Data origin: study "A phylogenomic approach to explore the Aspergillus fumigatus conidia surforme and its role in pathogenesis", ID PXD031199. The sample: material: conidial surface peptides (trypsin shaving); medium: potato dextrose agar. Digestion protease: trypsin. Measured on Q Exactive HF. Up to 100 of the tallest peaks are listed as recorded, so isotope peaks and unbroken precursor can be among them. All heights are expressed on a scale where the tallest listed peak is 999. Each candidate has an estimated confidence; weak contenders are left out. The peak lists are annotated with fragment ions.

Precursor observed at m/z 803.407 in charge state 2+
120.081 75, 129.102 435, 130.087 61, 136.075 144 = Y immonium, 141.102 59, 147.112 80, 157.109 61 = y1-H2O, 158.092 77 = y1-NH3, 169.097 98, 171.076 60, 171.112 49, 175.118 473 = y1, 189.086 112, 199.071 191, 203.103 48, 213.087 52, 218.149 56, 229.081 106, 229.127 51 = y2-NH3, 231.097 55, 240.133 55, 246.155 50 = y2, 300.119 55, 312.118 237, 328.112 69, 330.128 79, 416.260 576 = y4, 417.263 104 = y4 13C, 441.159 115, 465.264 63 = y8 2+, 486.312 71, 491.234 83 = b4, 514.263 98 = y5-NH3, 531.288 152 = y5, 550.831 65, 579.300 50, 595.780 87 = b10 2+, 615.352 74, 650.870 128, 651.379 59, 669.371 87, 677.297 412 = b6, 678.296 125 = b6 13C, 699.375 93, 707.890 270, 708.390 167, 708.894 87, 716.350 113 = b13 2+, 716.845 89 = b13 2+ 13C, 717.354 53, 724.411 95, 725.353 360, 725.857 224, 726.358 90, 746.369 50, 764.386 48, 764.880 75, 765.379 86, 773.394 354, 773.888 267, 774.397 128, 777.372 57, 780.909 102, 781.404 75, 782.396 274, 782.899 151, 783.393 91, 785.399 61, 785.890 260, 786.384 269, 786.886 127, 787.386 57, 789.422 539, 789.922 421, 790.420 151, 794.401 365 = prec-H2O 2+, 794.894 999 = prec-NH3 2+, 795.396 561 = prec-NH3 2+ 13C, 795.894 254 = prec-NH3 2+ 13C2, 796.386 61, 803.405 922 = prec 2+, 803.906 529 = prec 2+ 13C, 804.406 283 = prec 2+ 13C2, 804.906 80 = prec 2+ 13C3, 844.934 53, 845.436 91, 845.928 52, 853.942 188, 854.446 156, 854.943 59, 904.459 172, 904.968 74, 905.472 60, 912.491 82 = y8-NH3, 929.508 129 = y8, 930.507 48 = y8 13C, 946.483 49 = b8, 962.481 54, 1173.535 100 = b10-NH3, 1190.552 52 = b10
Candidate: NGYRADLREDAVAR
Estimated confidence: very likely
Runners-up: n/a
Elemental formula: C66H108N24O23; Matched intensity: 45%; Bond coverage: 7 of 13; Precursor neutral mass: 1604.799 Da; Residues the ladder does not order: N1-R4, A5-D6, L7-R8, A11-V12